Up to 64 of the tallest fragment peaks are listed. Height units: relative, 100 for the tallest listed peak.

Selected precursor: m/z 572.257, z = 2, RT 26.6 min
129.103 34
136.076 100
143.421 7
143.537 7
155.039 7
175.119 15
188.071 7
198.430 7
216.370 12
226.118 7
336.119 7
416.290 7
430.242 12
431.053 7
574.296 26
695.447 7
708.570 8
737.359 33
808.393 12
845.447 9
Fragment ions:
175.119 y1 +R
430.242 y4 +PTG
574.296 y6 +GS
737.359 y7 +Y
808.393 y8 +A
336.119 b3 +GDY
136.076 immonium Y
Sequence: GDYAYGSPTGR
Estimated probability: 0.99
PTMs: none
Calculated mass: 1142.4993 Da
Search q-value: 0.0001
Termini: one end was not made by the enzyme

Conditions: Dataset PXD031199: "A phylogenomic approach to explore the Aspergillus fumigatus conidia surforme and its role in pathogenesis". Conditions of this sample: material: conidial surface peptides (trypsin shaving); medium: potato dextrose agar. Protein cleavage by trypsin. The spectra were recorded on Q Exactive HF.